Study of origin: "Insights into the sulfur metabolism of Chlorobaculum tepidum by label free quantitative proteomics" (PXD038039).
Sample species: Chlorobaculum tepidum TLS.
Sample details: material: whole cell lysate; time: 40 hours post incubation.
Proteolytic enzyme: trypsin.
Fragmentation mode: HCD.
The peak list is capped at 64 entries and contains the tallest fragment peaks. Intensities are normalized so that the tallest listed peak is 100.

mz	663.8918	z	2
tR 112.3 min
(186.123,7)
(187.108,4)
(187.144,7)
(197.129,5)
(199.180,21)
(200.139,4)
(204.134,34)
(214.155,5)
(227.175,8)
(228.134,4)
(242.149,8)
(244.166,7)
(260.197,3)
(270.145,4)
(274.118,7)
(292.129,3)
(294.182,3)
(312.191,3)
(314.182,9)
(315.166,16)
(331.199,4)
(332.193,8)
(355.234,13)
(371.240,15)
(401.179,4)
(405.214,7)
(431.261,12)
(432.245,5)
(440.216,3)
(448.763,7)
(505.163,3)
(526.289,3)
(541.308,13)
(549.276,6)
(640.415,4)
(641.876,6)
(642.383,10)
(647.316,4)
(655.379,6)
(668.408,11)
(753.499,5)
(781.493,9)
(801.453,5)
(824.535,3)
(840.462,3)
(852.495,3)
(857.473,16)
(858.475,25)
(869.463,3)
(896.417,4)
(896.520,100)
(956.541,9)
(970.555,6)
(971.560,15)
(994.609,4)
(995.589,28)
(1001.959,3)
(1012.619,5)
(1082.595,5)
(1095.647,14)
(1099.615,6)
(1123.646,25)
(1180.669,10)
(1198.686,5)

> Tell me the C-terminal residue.
K = lysine.

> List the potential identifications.
1. TLRPSILDVQGK - almost certain, 99%

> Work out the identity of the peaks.
y2-H2O at 186.12, y2-NH3 at 187.11, a2 at 187.14, b2-H2O at 197.13, internal IL-CO at 199.18, internal VQ-CO at 200.14, y2 at 204.13, internal IL at 227.18, internal VQ at 228.13, y3-H2O at 314.18, y3-NH3 at 315.17, y3 at 332.19, b3 at 371.24, y4 at 431.26, b8++ at 448.76, internal PSILD at 526.29, a6 at 640.42, p-NH3++ at 655.38, b6 at 668.41, a7 at 753.50, b7 at 781.49, b8 at 896.52, y9 at 956.54, b9 at 995.59, a10 at 1095.65, b10 at 1123.65, b11 at 1180.67

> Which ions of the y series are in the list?
y2, y3, y4 and y9.

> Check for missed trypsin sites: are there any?
It has none.

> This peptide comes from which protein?
Phosphoribosylformylglycinamidine synthase subunit PurS (purS, Q8KCS4), residues 10 to 21.